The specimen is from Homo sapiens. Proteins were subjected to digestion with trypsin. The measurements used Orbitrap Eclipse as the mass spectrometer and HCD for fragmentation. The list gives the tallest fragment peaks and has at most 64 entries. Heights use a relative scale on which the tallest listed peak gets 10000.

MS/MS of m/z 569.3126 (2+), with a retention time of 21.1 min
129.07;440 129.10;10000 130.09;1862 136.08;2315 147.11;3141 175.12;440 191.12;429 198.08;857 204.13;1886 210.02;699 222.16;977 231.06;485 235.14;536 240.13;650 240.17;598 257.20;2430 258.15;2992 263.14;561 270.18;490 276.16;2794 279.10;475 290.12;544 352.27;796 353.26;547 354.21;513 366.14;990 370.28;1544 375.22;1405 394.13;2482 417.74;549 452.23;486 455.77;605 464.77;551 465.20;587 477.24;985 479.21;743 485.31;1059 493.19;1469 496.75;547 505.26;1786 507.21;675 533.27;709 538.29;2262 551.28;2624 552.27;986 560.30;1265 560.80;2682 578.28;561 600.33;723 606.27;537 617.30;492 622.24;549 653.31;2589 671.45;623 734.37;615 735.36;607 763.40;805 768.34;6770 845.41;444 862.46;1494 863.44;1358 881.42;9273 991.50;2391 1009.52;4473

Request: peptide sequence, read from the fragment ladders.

Precursor: m/z 569.3126; charge: 2+; neutral mass: 1136.611 Da.

y ladder, read from the C-terminal end, beginning with water plus a proton (19.018):
y1 147.11: +128.09 = K
y2 276.16: +129.05 = E
y3 375.22: +99.06 = V
y4 538.29: +163.07 = Y
y5 653.31: +115.02 = D
y6 768.34: +115.03 = maybe D
y7 881.42: +113.08 = L/I
y8 1009.52: +128.10 = K
Subtract the last y ion from the whole peptide (MH+): 128.10 = K

For the b series, read from the N-terminus and start from a proton (1.007):
b2 257.20: +256.19 = maybe K + K
b3 370.28: +113.08 = L/I
b4 485.31: +115.03 = maybe D
b5 600.33: +115.02 = D
b6 763.40: +163.07 = Y
b7 862.46: +99.06 = V
b8 991.50: +129.04 = E
Gap between the last b ion and the whole peptide (MH+, less water): 128.11 = K

The steps fix KKL<gap 115.03>DYVEK, where a mass stands for residues that they leave open. Any L could be I.

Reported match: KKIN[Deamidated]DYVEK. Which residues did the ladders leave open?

115.03 Da is N[Deamidated], whose residues add up to 115.027.
The peptide's calculated mass is 1136.608 Da.

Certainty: 0.99
Fragment annotation: y(1)-H2O = 129.10; y(1)-NH3 = 130.09; Y immonium = 136.08; y(1) = 147.11; internal-N[Deamidated]D = 231.06; internal-YV-CO = 235.14; b(2)-NH3 = 240.17; b(2) = 257.20; y(2)-H2O = 258.15; internal-YV = 263.14; y(2) = 276.16; internal-DY = 279.10; b(3)-H2O = 352.27; b(3) = 370.28; y(3) = 375.22; internal-N[Deamidated]DY = 394.13; b(4) = 485.31; internal-N[Deamidated]DYV = 493.19; y(8)-NH3(2+) = 496.75; y(8)(2+) = 505.26; internal-IN[Deamidated]DY = 507.21; y(4) = 538.29; parent-H2O(2+) = 560.30; parent-NH3(2+) = 560.80; b(5) = 600.33; y(5) = 653.31; b(6) = 763.40; y(6) = 768.34; b(7) = 862.46; y(7) = 881.42; b(8) = 991.50; y(8) = 1009.52